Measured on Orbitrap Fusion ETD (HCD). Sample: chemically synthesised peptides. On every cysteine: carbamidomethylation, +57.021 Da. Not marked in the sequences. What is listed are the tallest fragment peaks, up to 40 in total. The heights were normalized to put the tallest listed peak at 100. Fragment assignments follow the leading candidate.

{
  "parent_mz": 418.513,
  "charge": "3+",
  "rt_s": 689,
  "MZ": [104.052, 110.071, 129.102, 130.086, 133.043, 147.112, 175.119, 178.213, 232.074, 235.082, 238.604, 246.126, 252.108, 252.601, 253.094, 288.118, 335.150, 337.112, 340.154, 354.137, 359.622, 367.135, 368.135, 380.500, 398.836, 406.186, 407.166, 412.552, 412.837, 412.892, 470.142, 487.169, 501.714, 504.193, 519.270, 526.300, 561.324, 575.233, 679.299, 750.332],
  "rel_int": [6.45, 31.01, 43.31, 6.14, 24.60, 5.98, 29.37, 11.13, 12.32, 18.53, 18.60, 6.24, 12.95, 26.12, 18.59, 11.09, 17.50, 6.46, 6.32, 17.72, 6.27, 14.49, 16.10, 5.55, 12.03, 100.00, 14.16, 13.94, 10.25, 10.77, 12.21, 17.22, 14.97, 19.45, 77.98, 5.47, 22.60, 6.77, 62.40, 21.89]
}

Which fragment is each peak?
406.186 y3 | 519.270 y4 | 679.299 y5 | 110.071 immonium H | 175.119 y1 | 252.601 b4^2 | 133.043 immonium C(cam) | 750.332 y6 | 504.193 b4 | 253.094 int. HD | 235.082 b2-NH3 | 335.150 y2 | 487.169 b4-NH3 | 368.135 b6^2 | 501.714 y8^2 | 367.135 b3 | 252.108 b2 | 232.074 int. AC | 288.118 b5^2 | 412.837 parent-NH3^3 | 575.233 b5 | 340.154 y5^2 | 359.622 b6-NH3^2 | 380.500 y9^3

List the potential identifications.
{"NHDHACIACR": "high, 99%"}